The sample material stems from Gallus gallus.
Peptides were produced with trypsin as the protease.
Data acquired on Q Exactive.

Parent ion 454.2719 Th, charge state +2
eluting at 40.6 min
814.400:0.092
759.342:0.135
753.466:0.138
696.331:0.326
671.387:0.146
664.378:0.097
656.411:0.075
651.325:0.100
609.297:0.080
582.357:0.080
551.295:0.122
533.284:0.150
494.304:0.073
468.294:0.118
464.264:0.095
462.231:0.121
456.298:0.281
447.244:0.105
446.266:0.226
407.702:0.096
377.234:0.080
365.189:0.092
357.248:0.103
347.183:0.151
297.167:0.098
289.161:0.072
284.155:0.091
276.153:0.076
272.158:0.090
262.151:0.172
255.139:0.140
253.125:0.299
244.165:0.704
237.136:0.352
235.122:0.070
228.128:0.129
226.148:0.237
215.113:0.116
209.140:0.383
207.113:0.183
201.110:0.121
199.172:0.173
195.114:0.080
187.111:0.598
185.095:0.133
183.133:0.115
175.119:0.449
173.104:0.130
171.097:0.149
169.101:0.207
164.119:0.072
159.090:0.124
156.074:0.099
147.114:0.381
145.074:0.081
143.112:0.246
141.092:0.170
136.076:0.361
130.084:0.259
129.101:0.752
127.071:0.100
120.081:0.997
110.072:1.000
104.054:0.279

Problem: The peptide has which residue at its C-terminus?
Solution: K = lysine.

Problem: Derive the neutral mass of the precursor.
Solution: It comes to 906.529 Da, via (m/z − 1.00728) × 2.

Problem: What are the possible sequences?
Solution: HVQVSLPK, confident

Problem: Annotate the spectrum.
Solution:
110.07: imm. H
129.10: y1-H2O
244.17: y2
209.14: a2
147.11: y1
237.14: b2
130.08: y1-NH3
347.18: b3-H2O
533.28: b5-H2O
551.30: b5
357.25: y3
664.38: b6
464.26: b4
365.19: b3
377.23: y7-NH3++
276.15: b5++

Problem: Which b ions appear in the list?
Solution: b2, b3, b4, b5 and b6.